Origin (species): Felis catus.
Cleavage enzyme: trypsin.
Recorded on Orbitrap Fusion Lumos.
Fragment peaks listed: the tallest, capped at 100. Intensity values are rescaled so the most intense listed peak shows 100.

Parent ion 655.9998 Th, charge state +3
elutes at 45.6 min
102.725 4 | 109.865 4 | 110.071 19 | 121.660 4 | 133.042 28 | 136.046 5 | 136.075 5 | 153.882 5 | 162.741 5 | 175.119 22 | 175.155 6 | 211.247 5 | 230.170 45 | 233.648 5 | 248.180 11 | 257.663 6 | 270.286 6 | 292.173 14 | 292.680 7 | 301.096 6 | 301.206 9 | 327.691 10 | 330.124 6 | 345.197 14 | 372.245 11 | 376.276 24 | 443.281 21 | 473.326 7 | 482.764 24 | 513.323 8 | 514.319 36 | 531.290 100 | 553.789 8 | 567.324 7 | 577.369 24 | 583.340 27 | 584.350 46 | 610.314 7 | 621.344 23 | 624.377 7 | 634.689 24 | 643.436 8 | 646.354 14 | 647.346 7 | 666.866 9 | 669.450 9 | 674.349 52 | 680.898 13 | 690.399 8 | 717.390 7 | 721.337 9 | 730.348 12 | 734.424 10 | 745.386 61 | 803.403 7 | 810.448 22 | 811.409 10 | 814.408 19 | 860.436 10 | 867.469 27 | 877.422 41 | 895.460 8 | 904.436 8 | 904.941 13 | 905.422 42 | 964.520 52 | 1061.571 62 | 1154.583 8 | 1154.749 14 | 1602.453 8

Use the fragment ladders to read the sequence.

Taking the precursor at m/z 655.9998 with its charge of 3+, we get a neutral mass of 1964.978 Da.

y series, read from the C-terminus, starting from water plus a proton (19.018):
y1 175.119: +156.101 = R
y? 584.350: +409.231 = a gap that this step does not resolve
y? 810.448: +226.098 = maybe E + P; order not shown
y? 867.469: +57.021 = G
y? 964.520: +97.051 = P
y? 1061.571: +97.051 = P
Mass difference, last y ion to MH+: 904.41 = a gap that this step does not resolve

b-ion series, N-terminus onward, starting at 1.007 (a proton):
b1 301.206: +300.199 = A with the terminal +229.16
b2 372.245: +71.039 = A
b3 443.281: +71.036 = A
b4 514.319: +71.038 = A
b5 674.349: +160.030 = C(+57.02)
b6 745.386: +71.037 = A
b7 905.422: +160.036 = C(+57.02)

The steps fix (tmt)-AAAAC(cam)AC(cam)PPG[gap 226.098][gap 409.231]R, where a mass stands for residues that they leave open.

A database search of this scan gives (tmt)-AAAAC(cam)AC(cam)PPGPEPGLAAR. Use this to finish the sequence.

The gap of 226.098 is PE, calculated 226.095.
The gap of 409.231 is PGLAA, calculated 409.233.
The peptide's calculated mass is 1964.976 Da.

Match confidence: 0.99
Ion assignments: 531.290 y_11++, 1061.571 y_11+, 745.386 b_6+, 964.520 y_10+, 674.349 b_5+, 584.350 y_6+, 230.170 tag ion, 905.422 b_7+, 877.422 a_7+, 514.319 b_4+, 133.042 imm(C(cam)), 867.469 y_9+, 482.764 y_10++, 810.448 y_8+, 175.119 y_1+, 443.281 b_3+, 646.354 a_5+, 372.245 b_2+, 301.206 b_1+, 717.390 a_6+, 292.680 y_6++, 567.324 y_6-NH3+